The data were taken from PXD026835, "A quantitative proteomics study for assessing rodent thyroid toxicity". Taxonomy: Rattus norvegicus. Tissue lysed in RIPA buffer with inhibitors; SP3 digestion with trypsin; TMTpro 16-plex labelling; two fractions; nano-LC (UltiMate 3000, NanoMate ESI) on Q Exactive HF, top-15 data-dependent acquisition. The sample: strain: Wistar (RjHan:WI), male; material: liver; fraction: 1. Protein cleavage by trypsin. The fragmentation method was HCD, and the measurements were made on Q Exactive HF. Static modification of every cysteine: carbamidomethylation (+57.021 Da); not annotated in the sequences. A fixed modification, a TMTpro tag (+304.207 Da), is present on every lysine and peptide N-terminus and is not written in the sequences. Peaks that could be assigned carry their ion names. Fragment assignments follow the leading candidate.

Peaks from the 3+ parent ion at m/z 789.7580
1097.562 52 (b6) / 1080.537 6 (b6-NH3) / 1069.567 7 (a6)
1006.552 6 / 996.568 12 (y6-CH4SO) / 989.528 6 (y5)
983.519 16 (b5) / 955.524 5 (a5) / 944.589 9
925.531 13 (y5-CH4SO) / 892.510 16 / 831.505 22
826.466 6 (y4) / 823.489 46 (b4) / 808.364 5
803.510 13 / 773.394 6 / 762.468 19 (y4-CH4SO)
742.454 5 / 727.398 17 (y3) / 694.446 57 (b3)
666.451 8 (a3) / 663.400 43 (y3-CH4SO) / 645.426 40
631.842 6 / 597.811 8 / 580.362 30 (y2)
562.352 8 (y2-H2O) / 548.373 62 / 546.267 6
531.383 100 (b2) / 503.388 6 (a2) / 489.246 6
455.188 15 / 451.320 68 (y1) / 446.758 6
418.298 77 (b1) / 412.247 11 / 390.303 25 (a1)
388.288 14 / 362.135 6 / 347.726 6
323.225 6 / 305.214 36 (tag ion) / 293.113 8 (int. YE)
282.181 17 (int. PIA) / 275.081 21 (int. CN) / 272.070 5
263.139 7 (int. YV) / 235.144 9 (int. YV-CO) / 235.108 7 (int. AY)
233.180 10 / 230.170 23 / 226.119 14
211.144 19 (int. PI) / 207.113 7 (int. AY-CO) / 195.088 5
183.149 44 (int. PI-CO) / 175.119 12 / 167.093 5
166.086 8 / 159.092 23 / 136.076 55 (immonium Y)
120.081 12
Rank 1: LLYECNPIAYVM[Oxidation]EK
How sure: 0.99
Molecular formula: C95[13C]14H173N19[15N]4O30S2
Mass error: +0.4 ppm
Matched intensity: 69%
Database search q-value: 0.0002